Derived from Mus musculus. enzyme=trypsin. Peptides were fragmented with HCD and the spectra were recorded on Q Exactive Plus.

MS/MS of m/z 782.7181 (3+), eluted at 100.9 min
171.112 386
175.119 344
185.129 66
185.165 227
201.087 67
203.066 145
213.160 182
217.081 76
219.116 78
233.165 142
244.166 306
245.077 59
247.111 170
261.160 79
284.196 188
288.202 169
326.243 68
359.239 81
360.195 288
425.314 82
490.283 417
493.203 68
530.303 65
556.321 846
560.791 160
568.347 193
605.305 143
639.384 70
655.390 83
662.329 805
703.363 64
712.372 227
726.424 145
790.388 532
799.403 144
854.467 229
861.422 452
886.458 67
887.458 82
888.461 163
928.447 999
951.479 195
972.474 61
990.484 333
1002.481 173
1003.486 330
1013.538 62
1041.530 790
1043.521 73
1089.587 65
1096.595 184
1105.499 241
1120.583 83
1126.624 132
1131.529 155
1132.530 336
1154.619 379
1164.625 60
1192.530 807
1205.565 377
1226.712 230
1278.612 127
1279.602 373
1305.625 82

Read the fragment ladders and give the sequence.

With m/z 782.7181 and charge 3+, the precursor has a neutral mass of 2345.132 Da.

We read the y series from the C-terminus, starting from water plus a proton (19.018):
y1 175.119: +156.101 = R
y2 288.202: +113.083 = L/I
y3 359.239: +71.037 = A
y4 490.283: +131.044 = M
y5 605.305: +115.022 = D
y6 662.329: +57.024 = G
y7 790.388: +128.059 = Q
y8 861.422: +71.034 = A
y9 990.484: +129.062 = E
y10 1105.499: +115.015 = D
y11 1192.530: +87.031 = S
y12 1305.625: +113.095 = L/I
Taking the last y ion from MH+ leaves 1040.51 = a gap, left open

From a start of one proton (1.007), the b ions read from the N-terminal end:
b(n) 712.372: +711.365 = a gap, left open
b(n) 799.403: +87.031 = S
b(n) 928.447: +129.044 = E
b(n) 1041.530: +113.083 = L/I
b(n) 1154.619: +113.089 = L/I

Combined: <gap 711.365>SELLSDEAQGDMALR. These steps give only the mass of each gap. Any L could be I.

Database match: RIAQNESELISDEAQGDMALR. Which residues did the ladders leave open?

The gap of 711.365 is RIAQNE, calculated 711.366.
Total: 2345.128 Da calculated, 2345.132 Da from the precursor.

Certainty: 99%
Identified fragments:
ion	m/z
y(1)	175.119
internal IA	185.129
internal EA	201.087
internal SD	203.066
internal ES	217.081
internal DE	245.077
y(2)	288.202
y(3)	359.239
y(4)	490.283
y(5)	605.305
y(6)	662.329
b(6)	712.372
y(7)	790.388
b(7)	799.403
y(8)	861.422
b(8)	928.447
y(9)	990.484
a(9)	1013.538
b(9)	1041.530
y(10)	1105.499
a(10)	1126.624
b(10)	1154.619
y(11)	1192.530
y(12)	1305.625